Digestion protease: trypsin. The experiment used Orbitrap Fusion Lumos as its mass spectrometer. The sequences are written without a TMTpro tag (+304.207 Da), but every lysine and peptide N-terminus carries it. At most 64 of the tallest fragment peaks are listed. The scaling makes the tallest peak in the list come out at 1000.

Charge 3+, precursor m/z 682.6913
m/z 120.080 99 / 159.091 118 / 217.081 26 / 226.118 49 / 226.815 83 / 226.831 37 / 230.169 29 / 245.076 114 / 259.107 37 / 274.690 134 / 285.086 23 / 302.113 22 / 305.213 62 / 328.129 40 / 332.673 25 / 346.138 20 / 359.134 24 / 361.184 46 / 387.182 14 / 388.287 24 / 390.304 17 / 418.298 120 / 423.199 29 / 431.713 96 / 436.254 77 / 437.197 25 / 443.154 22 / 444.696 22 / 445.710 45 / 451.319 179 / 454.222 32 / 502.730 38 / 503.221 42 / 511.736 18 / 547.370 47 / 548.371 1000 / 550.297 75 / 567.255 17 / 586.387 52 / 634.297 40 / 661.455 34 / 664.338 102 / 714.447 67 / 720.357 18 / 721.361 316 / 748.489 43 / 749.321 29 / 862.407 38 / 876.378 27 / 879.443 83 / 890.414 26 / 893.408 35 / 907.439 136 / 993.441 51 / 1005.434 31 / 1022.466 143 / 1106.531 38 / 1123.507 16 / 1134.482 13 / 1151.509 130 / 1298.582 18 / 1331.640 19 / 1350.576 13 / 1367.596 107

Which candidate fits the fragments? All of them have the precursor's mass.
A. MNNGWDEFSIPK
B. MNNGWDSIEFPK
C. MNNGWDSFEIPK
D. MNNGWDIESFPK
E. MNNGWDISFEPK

Answer: A
Count of matched b and y ions: 13 for A, 9 for B, 10 for C, 9 for D and 9 for E.

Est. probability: 99%
Fragment annotation:
- y1, 451.319
- y2, 548.371
- y2++, 274.690
- y3, 661.455
- y4, 748.489
- b1, 436.254
- b2, 550.297
- b3, 664.338
- b4, 721.361
- b5, 907.439
- b6, 1022.466
- b7, 1151.509
- b8, 1298.582
- b5-NH3, 890.414
- b6-NH3, 1005.434
- b7-NH3, 1134.482
- b9-H2O, 1367.596
- a5, 879.443
- a7, 1123.507
- int(DE-CO), 217.081
- int(DE), 245.076
- int(WD), 302.113
- int(GWD), 359.134
- imm F, 120.080
- imm W, 159.091
- whole tag, 305.213
Another precursor seems to contribute: IPAQPQLMLDMEQAR, charge 3, m/z 682.37; its peaks: b3 586.387, y5 634.297, b4 714.447, y6 749.321, y7 862.407, y8 993.441, y9 1106.531, y11 1331.640